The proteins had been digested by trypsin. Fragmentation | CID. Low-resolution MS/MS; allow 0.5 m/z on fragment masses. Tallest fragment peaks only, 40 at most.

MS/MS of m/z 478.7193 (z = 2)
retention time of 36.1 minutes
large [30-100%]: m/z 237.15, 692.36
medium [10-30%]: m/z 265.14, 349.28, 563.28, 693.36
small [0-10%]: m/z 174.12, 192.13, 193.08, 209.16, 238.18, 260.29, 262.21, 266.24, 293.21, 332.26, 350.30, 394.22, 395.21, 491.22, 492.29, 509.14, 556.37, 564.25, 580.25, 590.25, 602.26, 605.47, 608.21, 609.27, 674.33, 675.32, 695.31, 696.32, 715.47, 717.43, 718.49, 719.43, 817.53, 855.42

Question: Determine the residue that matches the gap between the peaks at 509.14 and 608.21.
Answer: The gap is 99.07, which matches valine (V), residue mass 99.07.

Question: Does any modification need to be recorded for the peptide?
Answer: None.

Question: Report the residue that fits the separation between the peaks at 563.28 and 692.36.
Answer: The interval measures 129.08 and matches glutamate (E), residue mass 129.04.

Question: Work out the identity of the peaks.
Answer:
y2: 262.21
y3: 349.28
y5: 563.28
y6: 692.36
b2: 265.14
b3: 394.22
b4: 509.14
b5: 608.21
b6: 695.31
y6-H2O: 674.33
b5-H2O: 590.25
a2: 237.15
y3 isotope: 350.30
b3 isotope: 395.21
y5 isotope: 564.25
b5 isotope: 609.27
y6 isotope: 693.36

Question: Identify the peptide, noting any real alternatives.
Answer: {"TYEDVSSR": "99%"}

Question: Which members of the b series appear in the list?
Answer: b2, b3, b4, b5 and b6.

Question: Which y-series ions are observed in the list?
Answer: y2, y3, y5 and y6.